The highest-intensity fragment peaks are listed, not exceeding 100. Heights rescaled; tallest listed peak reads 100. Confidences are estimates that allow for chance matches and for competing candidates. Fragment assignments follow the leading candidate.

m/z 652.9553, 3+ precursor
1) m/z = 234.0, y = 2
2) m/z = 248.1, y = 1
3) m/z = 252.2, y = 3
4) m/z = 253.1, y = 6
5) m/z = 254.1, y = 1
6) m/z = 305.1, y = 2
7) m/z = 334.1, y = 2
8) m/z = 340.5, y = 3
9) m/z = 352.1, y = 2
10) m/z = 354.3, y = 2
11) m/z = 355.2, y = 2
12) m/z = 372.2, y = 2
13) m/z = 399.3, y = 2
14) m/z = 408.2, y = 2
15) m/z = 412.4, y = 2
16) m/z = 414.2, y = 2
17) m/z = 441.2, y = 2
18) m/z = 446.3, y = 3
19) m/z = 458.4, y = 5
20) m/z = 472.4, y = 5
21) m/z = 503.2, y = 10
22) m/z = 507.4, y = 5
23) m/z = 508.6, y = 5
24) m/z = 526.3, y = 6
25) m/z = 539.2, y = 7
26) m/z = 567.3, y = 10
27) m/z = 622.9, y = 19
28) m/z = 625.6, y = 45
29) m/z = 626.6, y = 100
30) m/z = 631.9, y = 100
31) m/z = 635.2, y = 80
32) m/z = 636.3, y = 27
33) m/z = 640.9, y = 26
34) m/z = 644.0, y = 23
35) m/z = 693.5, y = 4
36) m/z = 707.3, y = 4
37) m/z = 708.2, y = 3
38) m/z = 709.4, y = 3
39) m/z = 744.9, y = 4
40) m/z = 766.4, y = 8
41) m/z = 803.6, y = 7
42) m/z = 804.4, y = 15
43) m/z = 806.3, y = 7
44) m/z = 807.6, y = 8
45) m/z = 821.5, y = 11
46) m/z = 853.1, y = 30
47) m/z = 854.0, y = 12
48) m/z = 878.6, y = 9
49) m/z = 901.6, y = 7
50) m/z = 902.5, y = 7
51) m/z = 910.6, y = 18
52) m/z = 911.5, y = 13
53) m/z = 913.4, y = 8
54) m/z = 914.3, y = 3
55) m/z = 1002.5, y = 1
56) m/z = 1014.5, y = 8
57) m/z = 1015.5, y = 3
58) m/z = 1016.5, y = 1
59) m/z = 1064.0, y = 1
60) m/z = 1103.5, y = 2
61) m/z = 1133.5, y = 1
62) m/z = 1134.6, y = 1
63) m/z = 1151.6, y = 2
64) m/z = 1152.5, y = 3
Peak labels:
252.2  y2+ +PK(+8)
766.4  y6+
913.4  y7+ +F
1014.5  y8+ +T
625.6  y10++ +VH
803.6  y13++ +M(ox)AH
853.1  y14++ +V
910.6  y15++ +D
253.1  b2+ +HD
707.3  b6+
806.3  b7+ +V
472.4  b8++ +H
693.5  b12++
567.3  y9-H2O++
914.3  y7+ iso1
1015.5  y8+ iso1
Candidate sequences:
* HDVM(ox)AHVHTFGHC(cam)C(cam)PK(+8) 95%
Mods: oxidation on M4, carbamidomethylation on C13, carbamidomethylation on C14 and a heavy SILAC label on K16
Calculated mass: 1955.8433 Da
Intensity explained: 23%
Bond coverage: 10 of 15
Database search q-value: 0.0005
Protein's organism: Homo sapiens
Observed mass: 1955.844 Da
Residues the ladder does not order: M4-H6, G11-H12, P15-K16

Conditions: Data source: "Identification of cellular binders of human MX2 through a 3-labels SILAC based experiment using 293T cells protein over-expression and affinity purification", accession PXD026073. Sample organism: Homo sapiens. Experimental condition: strain: 293T; material: cell lysate; extract: streptavidin affinity purification. Enzyme: trypsin. Data were collected on LTQ Orbitrap Velos. Low-resolution MS/MS; allow 0.5 m/z on fragment masses.